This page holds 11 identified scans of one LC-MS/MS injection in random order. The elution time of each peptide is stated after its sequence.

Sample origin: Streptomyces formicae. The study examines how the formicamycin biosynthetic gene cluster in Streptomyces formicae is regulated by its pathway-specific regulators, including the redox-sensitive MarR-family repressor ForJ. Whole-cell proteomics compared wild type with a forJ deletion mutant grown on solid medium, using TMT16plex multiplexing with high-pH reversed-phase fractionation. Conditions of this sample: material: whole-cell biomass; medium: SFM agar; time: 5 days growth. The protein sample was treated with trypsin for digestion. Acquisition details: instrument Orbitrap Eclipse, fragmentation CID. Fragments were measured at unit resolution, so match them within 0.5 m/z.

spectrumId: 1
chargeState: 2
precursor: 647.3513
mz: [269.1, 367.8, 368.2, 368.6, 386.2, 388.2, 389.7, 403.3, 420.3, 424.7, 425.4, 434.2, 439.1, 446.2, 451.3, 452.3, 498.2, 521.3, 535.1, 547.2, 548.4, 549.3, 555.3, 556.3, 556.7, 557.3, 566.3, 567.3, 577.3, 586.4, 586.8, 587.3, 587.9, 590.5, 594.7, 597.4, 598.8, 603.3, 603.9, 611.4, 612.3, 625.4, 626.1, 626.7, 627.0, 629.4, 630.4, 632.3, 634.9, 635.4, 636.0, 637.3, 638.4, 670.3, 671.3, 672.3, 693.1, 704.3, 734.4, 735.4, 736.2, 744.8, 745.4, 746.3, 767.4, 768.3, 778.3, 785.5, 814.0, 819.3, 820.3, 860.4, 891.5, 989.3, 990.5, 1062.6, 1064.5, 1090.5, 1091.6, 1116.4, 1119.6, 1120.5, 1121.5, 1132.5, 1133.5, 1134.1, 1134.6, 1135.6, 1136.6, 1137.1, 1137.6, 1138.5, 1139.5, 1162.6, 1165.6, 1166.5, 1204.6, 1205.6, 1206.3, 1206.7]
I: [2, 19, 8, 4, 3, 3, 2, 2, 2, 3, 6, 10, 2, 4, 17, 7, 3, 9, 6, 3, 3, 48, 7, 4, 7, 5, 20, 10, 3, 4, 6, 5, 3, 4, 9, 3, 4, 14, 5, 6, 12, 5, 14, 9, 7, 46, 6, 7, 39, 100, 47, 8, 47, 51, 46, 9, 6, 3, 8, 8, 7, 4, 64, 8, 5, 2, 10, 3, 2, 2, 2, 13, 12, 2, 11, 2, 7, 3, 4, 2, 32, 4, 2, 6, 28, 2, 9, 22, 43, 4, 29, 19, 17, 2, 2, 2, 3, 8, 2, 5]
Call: (tmtpro)-EDTGALVER (99%)
Identified fragments:
y7: 745.4
b2: 549.3
p-H2O(2+): 638.4
b8: 1119.6
y8: 860.4
b6: 891.5
b7: 990.5
b5: 778.3
b1: 434.2
a2: 521.3
y7 13C: 746.3
b3-H2O: 632.3
y5: 587.3
b8 13C: 1120.5
a8: 1091.6
y4-H2O: 498.2
y3-NH3: 386.2
y3: 403.3
Recorded at 47.8 min

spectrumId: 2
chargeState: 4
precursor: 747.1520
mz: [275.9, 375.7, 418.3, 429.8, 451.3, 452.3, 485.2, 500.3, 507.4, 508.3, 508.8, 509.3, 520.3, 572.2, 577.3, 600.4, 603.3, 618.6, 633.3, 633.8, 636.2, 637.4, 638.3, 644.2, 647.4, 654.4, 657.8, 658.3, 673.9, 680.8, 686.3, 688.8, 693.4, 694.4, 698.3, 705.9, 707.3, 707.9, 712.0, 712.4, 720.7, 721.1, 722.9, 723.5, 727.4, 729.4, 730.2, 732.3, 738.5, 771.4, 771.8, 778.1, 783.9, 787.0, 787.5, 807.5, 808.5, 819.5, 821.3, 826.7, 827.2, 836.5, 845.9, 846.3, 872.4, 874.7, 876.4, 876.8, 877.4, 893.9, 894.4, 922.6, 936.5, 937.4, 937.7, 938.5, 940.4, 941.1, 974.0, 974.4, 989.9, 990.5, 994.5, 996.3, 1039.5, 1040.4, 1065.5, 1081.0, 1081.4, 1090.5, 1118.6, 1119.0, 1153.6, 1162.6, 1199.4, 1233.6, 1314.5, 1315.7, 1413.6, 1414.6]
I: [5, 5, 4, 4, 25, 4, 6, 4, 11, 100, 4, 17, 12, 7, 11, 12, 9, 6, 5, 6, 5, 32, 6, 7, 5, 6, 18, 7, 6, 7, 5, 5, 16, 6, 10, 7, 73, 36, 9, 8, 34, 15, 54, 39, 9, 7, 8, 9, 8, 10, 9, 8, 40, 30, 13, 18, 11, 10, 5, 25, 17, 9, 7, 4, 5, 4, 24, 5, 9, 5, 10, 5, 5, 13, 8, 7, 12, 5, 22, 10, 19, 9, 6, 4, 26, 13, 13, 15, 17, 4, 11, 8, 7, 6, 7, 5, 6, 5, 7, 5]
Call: (tmtpro)-LGQESGYC(cam)DVQPIGAVTVGLEGK(tmtpro) (99%)
Identified fragments:
y2: 508.3
b10(2+): 707.3
y12(2+): 722.9
y3: 637.4
y13(2+): 787.0
b7: 1039.5
y1: 451.3
b13(2+) or b6: 876.4
y16(2+): 974.0
b16(2+): 989.9
b9(2+): 657.8
y5: 807.5
b18-H2O(2+): 1081.0
b7 13C: 1040.4
b7(2+): 520.3
b15(2+): 940.4
b8(2+): 600.4
b19(2+) or y19-H2O(2+): 1118.6
y5 13C: 808.5
y15(2+): 894.4
b5: 819.5
b11(2+): 771.4
b4: 732.3
b3: 603.3
y14(2+): 836.5
y13-H2O(2+): 778.1
b10: 1413.6
y3 13C: 638.3
b9: 1314.5
b10 13C: 1414.6
y4(2+): 375.7
b9 13C: 1315.7
y1 13C: 452.3
b1: 418.3
Recorded at 85.4 min

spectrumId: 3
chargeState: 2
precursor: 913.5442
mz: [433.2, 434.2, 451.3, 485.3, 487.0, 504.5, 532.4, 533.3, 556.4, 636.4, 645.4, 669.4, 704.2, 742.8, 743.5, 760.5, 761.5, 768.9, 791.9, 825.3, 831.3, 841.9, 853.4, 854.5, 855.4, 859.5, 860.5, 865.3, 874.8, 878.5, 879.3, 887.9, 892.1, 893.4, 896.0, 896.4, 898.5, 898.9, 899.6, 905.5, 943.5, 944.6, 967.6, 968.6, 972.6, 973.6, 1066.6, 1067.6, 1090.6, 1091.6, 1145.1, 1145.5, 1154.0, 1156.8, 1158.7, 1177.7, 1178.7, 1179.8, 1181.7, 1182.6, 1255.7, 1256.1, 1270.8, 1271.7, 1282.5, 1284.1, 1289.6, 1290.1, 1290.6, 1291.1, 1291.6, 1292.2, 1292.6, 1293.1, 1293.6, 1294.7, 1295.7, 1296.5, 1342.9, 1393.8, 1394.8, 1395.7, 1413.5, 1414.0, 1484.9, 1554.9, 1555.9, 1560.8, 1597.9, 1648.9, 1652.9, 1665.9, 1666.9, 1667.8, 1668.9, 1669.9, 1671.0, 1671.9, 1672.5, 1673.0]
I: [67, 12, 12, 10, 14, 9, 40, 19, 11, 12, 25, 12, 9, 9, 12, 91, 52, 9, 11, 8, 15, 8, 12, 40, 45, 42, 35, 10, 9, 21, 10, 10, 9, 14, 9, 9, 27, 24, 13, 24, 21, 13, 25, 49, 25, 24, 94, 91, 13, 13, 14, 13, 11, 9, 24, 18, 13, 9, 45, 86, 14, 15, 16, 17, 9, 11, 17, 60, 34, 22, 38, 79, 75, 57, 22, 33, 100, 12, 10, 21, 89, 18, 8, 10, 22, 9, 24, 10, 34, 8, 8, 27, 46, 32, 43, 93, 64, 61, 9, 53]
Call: (tmtpro)-QVIDVLGQIAAAAPR (99%)
Identified fragments:
y11: 1066.6
b4: 760.5
b11-H2O: 1394.8
b1: 433.2
b4 13C: 761.5
y12: 1181.7
b5: 859.5
b2: 532.4
y9: 854.5
y13: 1294.7
b3: 645.4
b6: 972.6
y10: 967.6
y14: 1393.8
b11-H2O 13C: 1395.7
b9: 1270.8
b4-NH3: 743.5
y7: 669.4
b1 13C: 434.2
y6: 556.4
y5: 485.3
b13: 1554.9
Recorded at 98.2 min

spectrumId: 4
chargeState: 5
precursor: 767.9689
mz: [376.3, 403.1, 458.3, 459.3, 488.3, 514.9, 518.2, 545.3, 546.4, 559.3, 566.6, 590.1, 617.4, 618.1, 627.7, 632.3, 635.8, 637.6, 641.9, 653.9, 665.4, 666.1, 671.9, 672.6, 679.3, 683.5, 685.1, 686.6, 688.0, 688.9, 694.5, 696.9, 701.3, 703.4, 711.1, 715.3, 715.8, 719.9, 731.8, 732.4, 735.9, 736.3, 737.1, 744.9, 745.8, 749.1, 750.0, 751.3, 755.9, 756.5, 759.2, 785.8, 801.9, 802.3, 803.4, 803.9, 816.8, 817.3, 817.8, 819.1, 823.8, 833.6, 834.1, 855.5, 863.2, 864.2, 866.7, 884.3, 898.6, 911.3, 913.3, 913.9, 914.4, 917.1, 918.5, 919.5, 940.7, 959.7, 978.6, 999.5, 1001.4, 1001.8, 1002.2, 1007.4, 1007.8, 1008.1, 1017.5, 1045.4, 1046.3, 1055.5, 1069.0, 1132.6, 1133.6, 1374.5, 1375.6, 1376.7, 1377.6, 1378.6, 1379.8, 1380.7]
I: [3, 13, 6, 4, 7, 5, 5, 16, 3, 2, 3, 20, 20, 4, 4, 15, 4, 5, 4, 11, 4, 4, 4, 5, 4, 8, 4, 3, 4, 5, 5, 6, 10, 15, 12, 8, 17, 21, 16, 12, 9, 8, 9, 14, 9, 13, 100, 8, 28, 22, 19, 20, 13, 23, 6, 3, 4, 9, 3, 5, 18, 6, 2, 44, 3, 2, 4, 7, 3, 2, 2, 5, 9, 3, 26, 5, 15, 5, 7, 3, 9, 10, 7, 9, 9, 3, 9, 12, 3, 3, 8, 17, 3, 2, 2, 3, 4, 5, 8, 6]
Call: (tmtpro)-GDDEDRREPPAPGAPGAAEAGQDPSAGGSLASGGGAGAR (99%)
Identified fragments:
b23(3+): 855.5
b20(2+): 1132.6
y7: 545.3
y9: 703.4
b26(3+): 940.7
y8: 632.3
b30(3+): 1045.4
b29(3+): 1007.8
y13: 1017.5
b22(3+): 817.3
y6: 488.3
y13-H2O: 999.5
y7 13C: 546.4
Recorded at 46.2 min

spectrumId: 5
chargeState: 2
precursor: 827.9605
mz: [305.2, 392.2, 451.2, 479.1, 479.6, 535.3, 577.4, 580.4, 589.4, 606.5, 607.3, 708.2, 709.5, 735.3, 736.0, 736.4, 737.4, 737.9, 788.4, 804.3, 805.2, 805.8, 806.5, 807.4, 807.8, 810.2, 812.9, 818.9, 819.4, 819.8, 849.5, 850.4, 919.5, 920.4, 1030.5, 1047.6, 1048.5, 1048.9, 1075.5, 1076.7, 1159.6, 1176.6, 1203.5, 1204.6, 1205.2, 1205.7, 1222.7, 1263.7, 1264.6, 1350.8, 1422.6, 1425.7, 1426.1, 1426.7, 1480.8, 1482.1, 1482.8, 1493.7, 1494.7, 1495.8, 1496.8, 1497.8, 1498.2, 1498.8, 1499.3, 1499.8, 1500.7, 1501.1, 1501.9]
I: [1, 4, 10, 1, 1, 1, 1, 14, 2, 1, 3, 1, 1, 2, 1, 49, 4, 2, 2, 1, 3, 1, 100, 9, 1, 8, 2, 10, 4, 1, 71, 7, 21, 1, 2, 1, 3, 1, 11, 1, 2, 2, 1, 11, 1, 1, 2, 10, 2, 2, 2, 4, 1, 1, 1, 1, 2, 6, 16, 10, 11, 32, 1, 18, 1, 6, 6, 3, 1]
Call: (tmtpro)-SSQEIPEEK(tmtpro) (99%)
Identified fragments:
y4: 806.5
b5: 849.5
b4: 736.4
y5: 919.5
y2: 580.4
b8: 1204.6
b7: 1075.5
p-H2O(2+): 818.9
y1 or a2: 451.2
y8: 1263.7
y4 13C: 807.4
b5 13C: 850.4
b1: 392.2
b4 13C: 737.4
b3: 607.3
y6: 1048.5
y7-NH3: 1159.6
y8 13C: 1264.6
y5 13C: 920.4
Recorded at 48.3 min

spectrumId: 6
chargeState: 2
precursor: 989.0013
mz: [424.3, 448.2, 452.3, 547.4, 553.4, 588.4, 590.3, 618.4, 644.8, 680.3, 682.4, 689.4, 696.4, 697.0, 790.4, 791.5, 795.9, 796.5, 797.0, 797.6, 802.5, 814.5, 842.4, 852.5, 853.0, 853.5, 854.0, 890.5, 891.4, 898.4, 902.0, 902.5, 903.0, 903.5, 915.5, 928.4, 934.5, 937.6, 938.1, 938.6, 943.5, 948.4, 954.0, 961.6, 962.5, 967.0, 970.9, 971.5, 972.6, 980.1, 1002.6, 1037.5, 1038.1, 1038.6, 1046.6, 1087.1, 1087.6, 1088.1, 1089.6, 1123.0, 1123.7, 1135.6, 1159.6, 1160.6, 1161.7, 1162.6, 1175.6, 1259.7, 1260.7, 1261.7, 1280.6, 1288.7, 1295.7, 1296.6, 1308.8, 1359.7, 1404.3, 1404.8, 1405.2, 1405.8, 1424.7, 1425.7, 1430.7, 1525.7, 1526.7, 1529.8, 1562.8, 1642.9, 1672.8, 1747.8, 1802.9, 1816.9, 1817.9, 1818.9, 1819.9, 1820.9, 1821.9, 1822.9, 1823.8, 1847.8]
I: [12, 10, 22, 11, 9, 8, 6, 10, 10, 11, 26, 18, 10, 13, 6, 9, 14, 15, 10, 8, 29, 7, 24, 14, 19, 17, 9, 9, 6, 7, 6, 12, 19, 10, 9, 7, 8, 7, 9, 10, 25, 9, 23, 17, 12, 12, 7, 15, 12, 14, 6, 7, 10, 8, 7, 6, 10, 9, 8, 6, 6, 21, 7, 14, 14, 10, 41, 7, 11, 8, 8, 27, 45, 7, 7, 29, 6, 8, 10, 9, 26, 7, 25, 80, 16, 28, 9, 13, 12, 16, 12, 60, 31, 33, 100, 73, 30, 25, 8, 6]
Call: (tmtpro)-FTEC(cam)FGELAAVIC(cam)R (99%)
Identified fragments:
y13: 1525.7
y11: 1295.7
b7: 1175.6
y7: 802.5
b9: 1359.7
b11: 1529.8
b8: 1288.7
y12: 1424.7
b3: 682.4
b10: 1430.7
b4: 842.4
b1: 452.3
y10: 1135.6
y6: 689.4
a5: 961.6
y13 13C: 1526.7
b5-H2O or y9-NH3: 971.5
p-H2O(2+): 980.1
b12: 1642.9
b13: 1802.9
a1: 424.3
y4: 547.4
y5: 618.4
y3: 448.2
b2: 553.4
y11 13C: 1296.6
b6: 1046.6
a4: 814.5
y12 13C: 1425.7
Recorded at 99.2 min

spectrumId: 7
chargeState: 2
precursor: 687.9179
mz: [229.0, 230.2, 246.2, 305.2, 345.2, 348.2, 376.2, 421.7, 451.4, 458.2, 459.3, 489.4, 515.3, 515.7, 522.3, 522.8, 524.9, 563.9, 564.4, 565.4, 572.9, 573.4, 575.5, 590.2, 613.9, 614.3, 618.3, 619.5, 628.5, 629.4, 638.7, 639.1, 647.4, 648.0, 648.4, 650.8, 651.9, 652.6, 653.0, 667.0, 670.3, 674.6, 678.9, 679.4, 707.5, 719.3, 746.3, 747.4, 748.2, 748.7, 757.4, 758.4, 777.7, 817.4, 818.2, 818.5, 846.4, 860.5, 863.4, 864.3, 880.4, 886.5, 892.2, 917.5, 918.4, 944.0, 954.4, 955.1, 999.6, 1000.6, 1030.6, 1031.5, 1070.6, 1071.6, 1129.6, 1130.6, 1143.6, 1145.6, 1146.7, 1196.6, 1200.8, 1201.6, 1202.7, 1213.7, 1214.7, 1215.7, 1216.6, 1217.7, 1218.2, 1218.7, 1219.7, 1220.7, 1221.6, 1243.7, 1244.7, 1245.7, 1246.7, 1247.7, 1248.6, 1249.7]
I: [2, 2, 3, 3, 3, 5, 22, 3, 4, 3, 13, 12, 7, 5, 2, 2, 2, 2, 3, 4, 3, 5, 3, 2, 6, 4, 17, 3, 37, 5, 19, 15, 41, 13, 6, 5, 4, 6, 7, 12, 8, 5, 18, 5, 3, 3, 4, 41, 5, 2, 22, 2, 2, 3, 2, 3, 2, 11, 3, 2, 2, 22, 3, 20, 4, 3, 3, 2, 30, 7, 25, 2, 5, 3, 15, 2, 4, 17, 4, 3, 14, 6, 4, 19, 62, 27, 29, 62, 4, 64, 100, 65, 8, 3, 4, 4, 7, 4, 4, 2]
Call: (tmtpro)-ALEELGLVAR (99%)
Identified fragments:
b4: 747.4
y6: 628.5
y9: 999.6
b7: 1030.6
y7: 757.4
b1: 376.2
y8: 886.5
b6: 917.5
p-H2O(2+): 678.9
b3: 618.3
b8: 1129.6
b9: 1200.8
b2: 489.4
b5: 860.5
y5: 515.3
y9 13C: 1000.6
b9 13C: 1201.6
y6 13C: 629.4
a1: 348.2
b6 13C: 918.4
b3 13C: 619.5
y3: 345.2
y2: 246.2
y4: 458.2
a4: 719.3
y7 13C: 758.4
b7 13C: 1031.5
b8 13C: 1130.6
Recorded at 83.5 min

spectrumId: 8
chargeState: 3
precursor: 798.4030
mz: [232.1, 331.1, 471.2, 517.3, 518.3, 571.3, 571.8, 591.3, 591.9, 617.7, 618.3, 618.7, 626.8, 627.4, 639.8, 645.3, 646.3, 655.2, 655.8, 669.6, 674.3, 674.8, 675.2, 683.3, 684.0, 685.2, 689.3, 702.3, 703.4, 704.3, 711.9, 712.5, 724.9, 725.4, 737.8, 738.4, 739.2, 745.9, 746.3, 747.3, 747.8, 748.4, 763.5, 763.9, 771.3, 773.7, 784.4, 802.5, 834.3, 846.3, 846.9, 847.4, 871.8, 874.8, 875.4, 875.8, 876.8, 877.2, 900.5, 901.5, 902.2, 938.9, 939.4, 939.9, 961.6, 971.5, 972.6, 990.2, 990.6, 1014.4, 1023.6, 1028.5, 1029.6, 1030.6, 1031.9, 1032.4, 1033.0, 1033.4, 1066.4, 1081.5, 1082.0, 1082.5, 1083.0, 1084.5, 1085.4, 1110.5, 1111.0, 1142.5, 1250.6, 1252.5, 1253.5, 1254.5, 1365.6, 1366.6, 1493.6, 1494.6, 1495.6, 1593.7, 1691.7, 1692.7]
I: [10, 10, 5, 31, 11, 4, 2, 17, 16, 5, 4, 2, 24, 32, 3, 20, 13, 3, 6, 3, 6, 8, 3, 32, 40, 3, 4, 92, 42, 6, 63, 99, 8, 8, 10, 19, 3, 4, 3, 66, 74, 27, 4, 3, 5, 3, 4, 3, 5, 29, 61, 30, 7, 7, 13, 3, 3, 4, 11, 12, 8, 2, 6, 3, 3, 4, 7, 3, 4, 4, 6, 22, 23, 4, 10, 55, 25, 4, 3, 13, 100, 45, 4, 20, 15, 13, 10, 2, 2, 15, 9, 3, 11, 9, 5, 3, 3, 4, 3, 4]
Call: (tmtpro)-LM(ox)C(cam)EDDPALGAVVGQWVGR (99%)
Identified fragments:
b17(2+): 1082.0
y6: 702.3
b11(2+): 747.8
b10(2+): 711.9
b13(2+): 846.9
b16(2+): 1032.4
y6 13C: 703.4
b9(2+): 683.3
y4: 517.3
b8(2+): 626.8
y10: 1028.5
b6: 1084.5
y5: 645.3
b11-H2O(2+): 738.4
b7(2+): 591.3
b6 13C: 1085.4
b8: 1252.5
b18(2+): 1110.5
b14(2+): 875.4
y8: 900.5
b9: 1365.6
y4 13C: 518.3
y3: 331.1
y2: 232.1
b9 13C: 1366.6
b8 13C: 1253.5
b3: 725.4
b9-H2O(2+): 674.3
b11: 1493.6
y9: 971.5
y7-NH3: 784.4
y11(2+): 571.3
b6-H2O: 1066.4
b11 13C: 1494.6
b13: 1691.7
b15(2+): 938.9
Recorded at 90.6 min

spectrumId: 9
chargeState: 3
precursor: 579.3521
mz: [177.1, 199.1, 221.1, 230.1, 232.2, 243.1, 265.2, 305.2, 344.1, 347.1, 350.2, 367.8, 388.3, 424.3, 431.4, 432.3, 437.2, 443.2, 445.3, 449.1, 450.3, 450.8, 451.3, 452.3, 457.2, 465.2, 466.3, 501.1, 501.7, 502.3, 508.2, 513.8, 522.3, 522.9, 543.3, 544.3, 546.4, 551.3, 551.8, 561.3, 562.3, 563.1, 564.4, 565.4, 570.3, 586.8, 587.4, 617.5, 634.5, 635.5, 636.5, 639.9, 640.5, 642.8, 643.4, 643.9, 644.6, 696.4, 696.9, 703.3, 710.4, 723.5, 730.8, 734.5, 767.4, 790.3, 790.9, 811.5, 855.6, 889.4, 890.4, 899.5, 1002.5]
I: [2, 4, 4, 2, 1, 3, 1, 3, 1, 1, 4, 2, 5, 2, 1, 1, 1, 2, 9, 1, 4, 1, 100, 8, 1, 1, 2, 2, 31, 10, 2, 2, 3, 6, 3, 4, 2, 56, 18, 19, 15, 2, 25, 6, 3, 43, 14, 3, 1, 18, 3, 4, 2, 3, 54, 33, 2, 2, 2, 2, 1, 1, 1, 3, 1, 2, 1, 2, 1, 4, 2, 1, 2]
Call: (tmtpro)-DPWWLVALK(tmtpro) (99%)
Identified fragments:
y1: 451.3
b6(2+): 551.3
b8(2+): 643.4
b7(2+): 586.8
b5(2+): 501.7
y2: 564.4
y3: 635.5
b4(2+): 445.3
y1 13C: 452.3
y2 13C: 565.4
b4: 889.4
y4: 734.5
y3-H2O: 617.5
y3 13C: 636.5
y4(2+): 367.8
b5: 1002.5
b4 13C: 890.4
Recorded at 103.2 min

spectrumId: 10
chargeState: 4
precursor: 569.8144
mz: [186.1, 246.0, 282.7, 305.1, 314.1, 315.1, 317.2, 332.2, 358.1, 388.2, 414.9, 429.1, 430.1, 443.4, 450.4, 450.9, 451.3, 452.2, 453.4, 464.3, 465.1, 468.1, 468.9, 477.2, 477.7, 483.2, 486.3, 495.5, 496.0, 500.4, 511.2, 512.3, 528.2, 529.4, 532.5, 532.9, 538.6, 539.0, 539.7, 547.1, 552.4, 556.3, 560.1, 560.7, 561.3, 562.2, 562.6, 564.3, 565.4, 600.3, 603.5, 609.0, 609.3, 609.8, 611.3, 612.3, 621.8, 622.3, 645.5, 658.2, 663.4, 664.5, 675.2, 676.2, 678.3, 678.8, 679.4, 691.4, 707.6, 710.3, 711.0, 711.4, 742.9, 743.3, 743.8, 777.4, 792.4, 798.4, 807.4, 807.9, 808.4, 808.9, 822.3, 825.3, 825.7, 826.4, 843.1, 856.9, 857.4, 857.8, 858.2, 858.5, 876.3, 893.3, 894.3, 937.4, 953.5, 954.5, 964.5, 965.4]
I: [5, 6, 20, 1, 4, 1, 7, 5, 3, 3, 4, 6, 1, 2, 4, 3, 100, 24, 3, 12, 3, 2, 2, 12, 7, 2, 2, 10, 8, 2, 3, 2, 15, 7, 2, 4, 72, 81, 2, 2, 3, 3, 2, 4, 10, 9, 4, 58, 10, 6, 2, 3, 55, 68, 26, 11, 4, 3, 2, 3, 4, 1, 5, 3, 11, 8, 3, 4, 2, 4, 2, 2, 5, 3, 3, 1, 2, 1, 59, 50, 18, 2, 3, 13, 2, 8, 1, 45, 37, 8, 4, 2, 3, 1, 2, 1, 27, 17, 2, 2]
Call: (tmtpro)-AAEDHREEIEEVLK(tmtpro) (98%)
Identified fragments:
y1: 451.3
b11(3+): 539.0
b13(3+): 609.8
b11(2+): 807.4
y2: 564.3
b12(2+): 856.9
y1 13C: 452.2
y2(2+): 282.7
b9(2+): 678.3
y2 13C: 565.4
b10(2+): 742.9
b4: 691.4
b8(2+): 621.8
y3: 663.4
y3 13C: 664.5
Recorded at 59.8 min

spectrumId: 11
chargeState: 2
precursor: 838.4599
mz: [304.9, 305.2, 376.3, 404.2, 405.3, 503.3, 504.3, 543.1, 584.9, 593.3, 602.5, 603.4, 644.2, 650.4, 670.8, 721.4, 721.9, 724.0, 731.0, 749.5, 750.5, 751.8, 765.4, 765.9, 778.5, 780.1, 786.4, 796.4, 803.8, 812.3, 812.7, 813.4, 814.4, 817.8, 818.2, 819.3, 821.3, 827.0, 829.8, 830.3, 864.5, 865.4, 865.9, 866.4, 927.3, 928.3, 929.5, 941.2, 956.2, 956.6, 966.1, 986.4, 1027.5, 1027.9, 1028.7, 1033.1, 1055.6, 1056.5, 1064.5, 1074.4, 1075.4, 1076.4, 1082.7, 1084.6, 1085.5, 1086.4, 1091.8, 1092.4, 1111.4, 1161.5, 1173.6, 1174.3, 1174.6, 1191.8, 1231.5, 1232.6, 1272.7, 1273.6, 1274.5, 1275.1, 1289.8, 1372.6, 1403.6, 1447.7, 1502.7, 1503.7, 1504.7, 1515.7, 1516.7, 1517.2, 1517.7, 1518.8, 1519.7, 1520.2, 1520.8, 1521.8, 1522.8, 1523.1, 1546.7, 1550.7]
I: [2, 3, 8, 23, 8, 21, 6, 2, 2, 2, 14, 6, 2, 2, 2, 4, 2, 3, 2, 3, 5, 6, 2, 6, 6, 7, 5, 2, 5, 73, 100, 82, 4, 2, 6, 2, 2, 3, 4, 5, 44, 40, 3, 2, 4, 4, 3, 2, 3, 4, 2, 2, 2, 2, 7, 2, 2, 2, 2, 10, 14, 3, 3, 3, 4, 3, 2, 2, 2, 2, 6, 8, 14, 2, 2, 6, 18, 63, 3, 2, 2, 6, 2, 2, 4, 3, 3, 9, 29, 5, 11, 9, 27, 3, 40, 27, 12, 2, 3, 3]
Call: (tmtpro)-VVVFDYGFGNVR (99%)
Identified fragments:
y7: 812.3
b5: 864.5
b1: 404.2
b2: 503.3
y11: 1272.7
b3: 602.5
y9: 1074.4
a1: 376.3
b1 13C: 405.3
y10: 1173.6
b3 13C: 603.4
b2 13C: 504.3
a4: 721.4
y8: 927.3
b7: 1084.6
b4: 749.5
Recorded at 88.9 min